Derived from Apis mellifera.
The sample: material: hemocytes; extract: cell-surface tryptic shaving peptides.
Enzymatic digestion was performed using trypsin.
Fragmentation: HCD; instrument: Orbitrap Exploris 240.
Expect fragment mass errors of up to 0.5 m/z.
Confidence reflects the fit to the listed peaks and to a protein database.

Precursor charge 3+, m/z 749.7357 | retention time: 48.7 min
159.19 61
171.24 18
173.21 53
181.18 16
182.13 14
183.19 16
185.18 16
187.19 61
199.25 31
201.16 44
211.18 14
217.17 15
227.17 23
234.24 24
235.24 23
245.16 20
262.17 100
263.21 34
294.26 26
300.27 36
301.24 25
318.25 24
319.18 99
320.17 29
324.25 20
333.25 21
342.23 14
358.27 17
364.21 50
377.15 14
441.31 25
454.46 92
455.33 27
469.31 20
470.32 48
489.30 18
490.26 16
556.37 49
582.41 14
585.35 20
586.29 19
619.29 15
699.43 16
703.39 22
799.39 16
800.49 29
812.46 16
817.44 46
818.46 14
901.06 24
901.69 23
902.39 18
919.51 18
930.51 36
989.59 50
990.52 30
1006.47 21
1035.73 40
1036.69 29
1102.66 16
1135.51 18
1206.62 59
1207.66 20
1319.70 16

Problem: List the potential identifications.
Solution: SVIFPPVYEILPQHHLDSR
Probability correct: 0.99

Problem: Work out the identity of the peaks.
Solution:
  159.19 a2
  187.19 b2
  245.16 y2-NH3
  262.17 y2
  300.27 b3
  377.15 y3
  901.06 y15²⁺
  989.59 y8
  990.52 y8 M+1
  1102.66 y9

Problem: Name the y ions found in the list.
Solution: y2, y3, y8, y9 and y15.